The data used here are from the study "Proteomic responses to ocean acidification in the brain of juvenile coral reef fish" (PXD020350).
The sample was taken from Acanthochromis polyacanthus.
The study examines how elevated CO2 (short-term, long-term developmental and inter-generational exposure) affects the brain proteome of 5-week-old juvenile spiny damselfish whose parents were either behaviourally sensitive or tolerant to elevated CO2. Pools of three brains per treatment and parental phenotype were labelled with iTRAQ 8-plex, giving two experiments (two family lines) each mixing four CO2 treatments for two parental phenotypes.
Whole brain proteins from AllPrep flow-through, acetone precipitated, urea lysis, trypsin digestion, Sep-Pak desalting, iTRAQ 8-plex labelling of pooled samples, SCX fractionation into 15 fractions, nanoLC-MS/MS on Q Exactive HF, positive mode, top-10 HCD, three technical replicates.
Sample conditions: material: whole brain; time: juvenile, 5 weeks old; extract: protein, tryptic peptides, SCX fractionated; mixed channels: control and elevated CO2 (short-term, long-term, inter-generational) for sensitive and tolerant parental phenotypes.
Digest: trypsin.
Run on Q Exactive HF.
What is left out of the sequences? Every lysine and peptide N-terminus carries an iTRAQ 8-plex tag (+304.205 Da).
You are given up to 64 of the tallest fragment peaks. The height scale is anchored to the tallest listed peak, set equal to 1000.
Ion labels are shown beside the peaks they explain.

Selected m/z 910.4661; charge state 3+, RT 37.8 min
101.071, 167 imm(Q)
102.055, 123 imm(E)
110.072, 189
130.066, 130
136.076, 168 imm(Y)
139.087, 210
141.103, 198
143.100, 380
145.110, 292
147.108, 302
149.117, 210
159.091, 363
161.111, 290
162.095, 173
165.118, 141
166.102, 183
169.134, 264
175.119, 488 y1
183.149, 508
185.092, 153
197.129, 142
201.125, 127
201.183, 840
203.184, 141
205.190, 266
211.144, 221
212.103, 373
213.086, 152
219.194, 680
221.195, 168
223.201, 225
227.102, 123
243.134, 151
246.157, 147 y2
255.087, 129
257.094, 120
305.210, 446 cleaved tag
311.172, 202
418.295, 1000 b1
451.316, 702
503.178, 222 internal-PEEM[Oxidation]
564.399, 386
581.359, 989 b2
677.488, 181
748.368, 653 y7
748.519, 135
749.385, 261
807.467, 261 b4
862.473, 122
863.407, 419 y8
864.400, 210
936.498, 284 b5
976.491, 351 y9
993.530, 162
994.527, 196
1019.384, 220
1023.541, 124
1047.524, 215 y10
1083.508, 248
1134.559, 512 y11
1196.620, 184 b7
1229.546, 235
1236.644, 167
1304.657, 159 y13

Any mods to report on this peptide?
Yes, it bears oxidation on M6.

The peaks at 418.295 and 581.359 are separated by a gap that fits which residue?
For a gap of 163.064, the match is tyrosine (Y), with residue mass 163.063.

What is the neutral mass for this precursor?
In daltons, 2728.376, from (m/z − 1.00728) × 3.

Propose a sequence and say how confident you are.
IYPEEM[Oxidation]IQTGISAIDGMNSIAR
Probability: 0.99
Next best: nothing close

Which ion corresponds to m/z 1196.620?
Ion b7 is the peak at m/z 1196.620: the first 7 residues (IYPEEMI), charge 1+.

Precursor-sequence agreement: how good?
The calculated m/z comes out at 910.4646, for an error of +1.7 ppm.

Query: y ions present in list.
y1, y2, y7, y8, y9, y10, y11 and y13.